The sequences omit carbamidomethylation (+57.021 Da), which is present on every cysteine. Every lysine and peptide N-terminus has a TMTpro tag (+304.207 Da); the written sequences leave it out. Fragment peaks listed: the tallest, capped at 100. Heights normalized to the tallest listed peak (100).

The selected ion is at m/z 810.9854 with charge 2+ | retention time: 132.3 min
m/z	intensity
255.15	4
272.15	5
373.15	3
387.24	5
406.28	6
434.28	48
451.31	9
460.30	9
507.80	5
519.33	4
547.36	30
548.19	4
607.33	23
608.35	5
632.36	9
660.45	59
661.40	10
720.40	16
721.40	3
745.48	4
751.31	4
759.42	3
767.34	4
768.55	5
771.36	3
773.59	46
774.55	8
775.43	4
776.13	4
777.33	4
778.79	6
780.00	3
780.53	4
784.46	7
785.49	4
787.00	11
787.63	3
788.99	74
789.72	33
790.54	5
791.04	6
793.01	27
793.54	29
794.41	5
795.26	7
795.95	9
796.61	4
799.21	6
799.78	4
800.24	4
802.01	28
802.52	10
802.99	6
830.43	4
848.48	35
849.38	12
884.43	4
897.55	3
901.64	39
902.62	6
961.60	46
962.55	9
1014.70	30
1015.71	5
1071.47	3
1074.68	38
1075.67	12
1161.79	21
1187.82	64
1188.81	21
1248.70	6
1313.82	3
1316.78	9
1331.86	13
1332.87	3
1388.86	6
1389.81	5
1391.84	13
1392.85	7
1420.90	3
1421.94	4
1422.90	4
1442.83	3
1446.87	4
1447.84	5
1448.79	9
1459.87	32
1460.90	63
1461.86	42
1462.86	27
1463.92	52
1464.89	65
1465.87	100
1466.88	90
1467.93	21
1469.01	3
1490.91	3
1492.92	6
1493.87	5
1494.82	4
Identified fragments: 272.15 = y2 +PR; 373.15 = y3 +T; 460.30 = y4 +S; 607.33 = y5 +F; 720.40 = y6 +I; 848.48 = y7 +Q; 961.60 = y8 +I; 1074.68 = y9 +L; 1187.82 = y10 +L; 434.28 = b1 +E; 547.36 = b2 +L; 660.45 = b3 +L; 773.59 = b4 +I; 901.64 = b5 +Q; 1014.70 = b6 +I; 1161.79 = b7 +F; 1248.70 = b8 +S; 1446.87 = b10 +TP; 255.15 = y2-NH3; 830.43 = y7-H2O; 1331.86 = b9-H2O; 406.28 = a1; 519.33 = a2; 632.36 = a3; 745.48 = a4; 802.01 = precursor-H2O(2+); 548.19 = b2+i; 608.35 = y5+i; 661.40 = b3+i; 721.40 = y6+i; 774.55 = b4+i; 849.38 = y7+i; 902.62 = b5+i; 962.55 = y8+i; 1015.71 = b6+i; 1075.67 = y9+i; 1188.81 = y10+i
Candidate sequences:
#1 ELLIQIFSTPR - 99%
PTMs: only the fixed ones
Monoisotopic mass: 1619.9571 Da
Cleavages seen: 10 of 10
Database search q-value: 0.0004
Source protein: Ribosome biogenesis protein BRX1 homolog (BRIX1, Q8TDN6)
Location: 183-193
Order not fixed by the main ion series: none

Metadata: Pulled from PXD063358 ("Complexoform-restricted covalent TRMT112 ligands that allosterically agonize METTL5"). This one is from Homo sapiens. The sample: strain: Ramos; material: cells; extract: streptavidin enrichment of probe-labelled proteins (protein-directed ABPP); method: TMT multiplex, MS3, Orbitrap; multiplexed conditions: DMSO or competitors FWG-1A, FWG-1B, FWG-2A, FWG-2B (50 µM, 3 h) followed by alkyne probes FWG-3A, FWG-3B, FWG-4A, FWG-4B (10 µM, 1 h); fraction: 01. The peptides result from digestion with trypsin. The peptide ions were fragmented by CID. Low-resolution MS/MS; allow 0.5 m/z on fragment masses.